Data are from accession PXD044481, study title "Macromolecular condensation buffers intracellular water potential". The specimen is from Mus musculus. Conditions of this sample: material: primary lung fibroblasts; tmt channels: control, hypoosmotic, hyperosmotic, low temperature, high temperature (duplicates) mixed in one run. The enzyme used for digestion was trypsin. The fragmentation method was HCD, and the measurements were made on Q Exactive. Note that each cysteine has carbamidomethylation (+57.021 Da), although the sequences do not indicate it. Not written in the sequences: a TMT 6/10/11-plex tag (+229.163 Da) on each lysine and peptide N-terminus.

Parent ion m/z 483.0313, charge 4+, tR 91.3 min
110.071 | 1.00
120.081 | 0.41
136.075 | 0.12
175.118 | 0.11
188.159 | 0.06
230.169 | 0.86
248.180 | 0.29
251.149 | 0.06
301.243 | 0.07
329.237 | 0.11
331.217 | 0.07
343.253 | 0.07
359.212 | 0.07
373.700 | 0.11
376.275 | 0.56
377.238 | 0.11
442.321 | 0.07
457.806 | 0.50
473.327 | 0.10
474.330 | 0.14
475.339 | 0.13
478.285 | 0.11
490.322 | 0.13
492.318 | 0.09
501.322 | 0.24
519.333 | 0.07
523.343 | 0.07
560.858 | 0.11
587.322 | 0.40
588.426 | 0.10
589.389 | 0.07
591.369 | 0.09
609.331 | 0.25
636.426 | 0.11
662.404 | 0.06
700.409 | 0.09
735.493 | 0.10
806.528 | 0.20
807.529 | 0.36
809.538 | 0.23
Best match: KVLDSFSNGM(+15.99)K
Estimated probability: 90%
Modifications: oxidation on M10
Elemental formula: C77[13C]12H148N17[15N]3O24S
Calculated monoisotopic mass: 1928.1010 Da
Share of listed intensity explained: 34%
Cleavages seen: 3 of 10
From protein: Hemoglobin subunit beta (HBB, P02070)
What each peak is: 376.275 -> y1 | 457.806 -> b4(2+) | 501.322 -> b5(2+) | 492.318 -> b5-H2O(2+) | 120.081 -> immonium F | 230.169 -> whole tag